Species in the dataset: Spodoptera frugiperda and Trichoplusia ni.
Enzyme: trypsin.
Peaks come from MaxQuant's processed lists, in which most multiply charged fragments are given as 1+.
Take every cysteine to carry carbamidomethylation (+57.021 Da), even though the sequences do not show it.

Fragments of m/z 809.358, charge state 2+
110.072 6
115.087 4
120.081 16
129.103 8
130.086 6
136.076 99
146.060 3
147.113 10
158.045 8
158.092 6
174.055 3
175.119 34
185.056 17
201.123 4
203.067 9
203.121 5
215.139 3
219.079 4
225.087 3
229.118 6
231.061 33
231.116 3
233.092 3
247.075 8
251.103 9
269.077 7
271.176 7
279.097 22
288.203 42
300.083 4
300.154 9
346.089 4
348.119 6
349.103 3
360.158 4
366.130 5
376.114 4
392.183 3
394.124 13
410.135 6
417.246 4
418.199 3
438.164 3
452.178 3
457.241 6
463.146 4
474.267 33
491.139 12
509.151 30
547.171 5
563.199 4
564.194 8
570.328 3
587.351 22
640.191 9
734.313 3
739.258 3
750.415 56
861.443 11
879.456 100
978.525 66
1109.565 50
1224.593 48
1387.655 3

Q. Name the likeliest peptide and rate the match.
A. N(deam)DYDMVEYLGELR [0.98]

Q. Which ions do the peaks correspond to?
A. 175.119 (y_1 +R), 288.203 (y_2 +L), 417.246 (y_3 +E), 474.267 (y_4 +G), 587.351 (y_5 +L), 750.415 (y_6 +Y), 879.456 (y_7 +E), 978.525 (y_8 +V), 1109.565 (y_9 +M), 1224.593 (y_10 +D), 1387.655 (y_11 +Y), 231.061 (b_2 +N(deam)D), 394.124 (b_3 +Y), 509.151 (b_4 +D), 640.191 (b_5 +M), 739.258 (b_6 +V), 158.092 (y_1-NH3), 271.176 (y_2-NH3), 457.241 (y_4-NH3), 570.328 (y_5-NH3), 861.443 (y_7-H2O), 376.114 (b_3-H2O), 491.139 (b_4-H2O), 203.067 (a_2), 366.130 (a_3), 201.123 (internal-VE-CO), 203.121 (internal-MV-CO), 219.079 (internal-DM-CO), 229.118 (internal-VE), 231.116 (internal-MV), 247.075 (internal-DM), 251.103 (internal-DY-CO), 279.097 (internal-DY), 300.154 (internal-LGE), 360.158 (internal-MVE), 392.183 (internal-VEY), 410.135 (internal-YDM), 136.076 (imm. Y)